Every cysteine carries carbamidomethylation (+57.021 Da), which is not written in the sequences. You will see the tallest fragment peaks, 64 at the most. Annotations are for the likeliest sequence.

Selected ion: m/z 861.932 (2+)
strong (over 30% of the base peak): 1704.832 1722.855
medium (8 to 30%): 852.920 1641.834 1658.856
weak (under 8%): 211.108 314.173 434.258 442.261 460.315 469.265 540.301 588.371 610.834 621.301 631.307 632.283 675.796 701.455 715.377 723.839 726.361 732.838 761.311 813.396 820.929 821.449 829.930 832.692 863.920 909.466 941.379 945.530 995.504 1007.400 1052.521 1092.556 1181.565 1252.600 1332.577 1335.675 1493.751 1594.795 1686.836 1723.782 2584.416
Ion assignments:
y4	460.315
y5	588.371
y6	701.455
y8	945.530
y9	1092.556
y10 2+	610.834
y11	1335.675
y13	1493.751
y14	1594.795
b6	631.307
b11 2+	632.283
b12 2+	675.796
b7-NH3	761.311
b12-H2O	1332.577
prec-CH4SO 2+	829.930
prec-H2O 2+	852.920
prec	1722.855
Best hit: QTSADKM[Oxidation]EDLQSLLK, probability 0.99
Chemical formula: C71H123N19O28S; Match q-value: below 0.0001; Stretches of unproven order: S3-A4, E8-D9, L13-K15

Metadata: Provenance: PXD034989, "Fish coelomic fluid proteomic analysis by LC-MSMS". Protein cleavage by trypsin. Mass spectrometer: timsTOF Pro.